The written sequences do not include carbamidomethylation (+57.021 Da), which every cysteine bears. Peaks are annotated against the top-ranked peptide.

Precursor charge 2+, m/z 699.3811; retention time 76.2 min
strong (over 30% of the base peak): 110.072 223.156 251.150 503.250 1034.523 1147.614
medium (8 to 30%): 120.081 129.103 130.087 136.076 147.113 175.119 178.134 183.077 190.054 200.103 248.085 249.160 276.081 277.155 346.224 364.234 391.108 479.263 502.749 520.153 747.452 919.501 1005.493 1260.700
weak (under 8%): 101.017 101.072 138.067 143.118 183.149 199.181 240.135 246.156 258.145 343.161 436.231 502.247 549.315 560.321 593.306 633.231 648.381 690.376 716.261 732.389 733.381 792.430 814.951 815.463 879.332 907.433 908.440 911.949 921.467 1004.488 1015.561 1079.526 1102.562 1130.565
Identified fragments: 175.119 is y1 +R, 436.231 is y3 +FN, 549.315 is y4 +L, 648.381 is y5 +V, 747.452 is y6 +V, 919.501 is y8 +GD, 1034.523 is y9 +D, 1147.614 is y10 +I, 1260.700 is y11 +L, 251.150 is b2 +HL, 364.234 is b3 +I, 479.263 is b4 +D, 346.224 is b3-H2O, 223.156 is a2, 690.376 is prec-H2O²⁺, 110.072 is H immonium, 120.081 is F immonium
Top candidate: HLIDGDVVLFNR, probability 99%
PTMs: none
Elemental formula: C63H100N18O18
Calculated monoisotopic mass: 1396.7463 Da
Precursor mass error: +1.0 ppm
Matched intensity: 54%
Taxon: Homo sapiens
Order taken from the database: G5-D6, F10-N11

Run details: In terms of species, the sample is from Homo sapiens. Conditions of this sample: treatment: SP1 motif DNA; method: label-free. The protease here was trypsin. Note that fragmentation was by HCD.